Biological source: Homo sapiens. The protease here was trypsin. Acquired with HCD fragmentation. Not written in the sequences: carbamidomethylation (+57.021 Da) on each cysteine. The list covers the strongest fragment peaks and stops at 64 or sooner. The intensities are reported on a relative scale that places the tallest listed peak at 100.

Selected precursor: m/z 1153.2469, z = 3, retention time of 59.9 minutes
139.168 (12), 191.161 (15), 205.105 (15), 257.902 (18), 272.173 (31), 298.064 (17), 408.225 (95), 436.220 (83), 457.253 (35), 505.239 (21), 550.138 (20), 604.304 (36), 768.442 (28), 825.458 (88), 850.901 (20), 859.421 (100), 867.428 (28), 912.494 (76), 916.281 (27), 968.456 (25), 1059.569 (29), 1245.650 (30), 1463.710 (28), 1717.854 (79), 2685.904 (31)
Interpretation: QPNISVMQSPLVGVTSTPGTGQSMFSPASIGQPR isolated at M+1
Chance of being right: 50%
Next best: QPNISVMQ[+0.9840]SPLVGVTSTPGTGQSMFSPASIGQPR 5%; none of these 45%
Assignments, assuming the first: y17 2+ at 859.421; y8 at 825.458; b4-NH3 at 436.220; y17 at 1717.854; y9 at 912.494; y4 at 457.253; y2 at 272.173; y10 at 1059.569; b9-NH3 at 968.456; y17-NH3 2+ at 850.901